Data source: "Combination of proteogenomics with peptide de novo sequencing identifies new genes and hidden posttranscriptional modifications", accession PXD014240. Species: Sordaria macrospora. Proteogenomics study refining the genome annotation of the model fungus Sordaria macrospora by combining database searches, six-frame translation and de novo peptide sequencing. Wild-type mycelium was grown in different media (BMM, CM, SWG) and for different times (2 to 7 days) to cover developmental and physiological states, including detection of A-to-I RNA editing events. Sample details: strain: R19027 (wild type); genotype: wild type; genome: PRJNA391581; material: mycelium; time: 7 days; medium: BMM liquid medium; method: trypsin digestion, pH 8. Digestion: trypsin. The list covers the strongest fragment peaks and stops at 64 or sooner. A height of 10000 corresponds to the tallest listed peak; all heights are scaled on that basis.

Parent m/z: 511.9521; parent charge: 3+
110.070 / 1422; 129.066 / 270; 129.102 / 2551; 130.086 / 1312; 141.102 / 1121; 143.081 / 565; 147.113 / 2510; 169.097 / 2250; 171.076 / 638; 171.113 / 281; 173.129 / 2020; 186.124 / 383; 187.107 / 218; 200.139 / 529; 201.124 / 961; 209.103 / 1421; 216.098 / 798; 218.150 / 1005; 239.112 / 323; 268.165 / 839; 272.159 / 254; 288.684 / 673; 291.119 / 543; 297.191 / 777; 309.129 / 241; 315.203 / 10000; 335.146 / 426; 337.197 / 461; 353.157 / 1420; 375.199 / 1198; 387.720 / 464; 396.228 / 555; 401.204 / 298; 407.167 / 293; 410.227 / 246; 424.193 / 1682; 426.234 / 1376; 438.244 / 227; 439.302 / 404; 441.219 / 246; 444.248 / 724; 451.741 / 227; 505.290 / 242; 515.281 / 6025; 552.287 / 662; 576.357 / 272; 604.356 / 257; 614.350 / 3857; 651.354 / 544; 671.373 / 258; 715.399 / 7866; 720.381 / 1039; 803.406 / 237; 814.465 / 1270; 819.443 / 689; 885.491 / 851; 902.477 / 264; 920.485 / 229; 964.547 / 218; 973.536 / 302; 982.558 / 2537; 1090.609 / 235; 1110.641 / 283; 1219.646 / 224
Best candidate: NTHAKPAVTVAEPAK
Estimated probability: 99%
Modifications: none
Molecular formula: C67H112N20O21
Monoisotopic mass: 1532.8311 Da
Mass error: +2.2 ppm
From protein: EDE1 protein (SMACR_08160, A0A8S8ZCT8)
Location: 933-947
Taxon: Sordaria macrospora
Annotation: 110.070 immonium H | 129.102 y1-H2O | 130.086 y1-NH3 | 141.102 int(PA-CO) | 147.113 y1 | 169.097 int(PA) | 171.113 int(AV) | 200.139 y2-H2O | 201.124 y2-NH3 | 209.103 int(HA) | 216.098 b2 | 218.150 y2 | 239.112 int(TH) | 268.165 int(PAV) | 272.159 int(AVT) | 297.191 y3-H2O | 315.203 y3 | 335.146 b3-H2O | 337.197 int(HAK) | 353.157 b3 | 401.204 int(TVAE) | 407.167 b4-NH3 | 410.227 b8^2+ | 424.193 b4 | 426.234 y4-H2O | 438.244 int(THAK) | 444.248 y4 | 451.741 b9-H2O^2+ | 515.281 y5 | 552.287 b5 | 614.350 y6 | 715.399 y7 | 720.381 b7 | 814.465 y8 | 819.443 b8 | 885.491 y9 | 902.477 b9-H2O | 920.485 b9 | 964.547 y10-H2O | 982.558 y10 | 1090.609 b11 | 1110.641 y11 | 1219.646 b12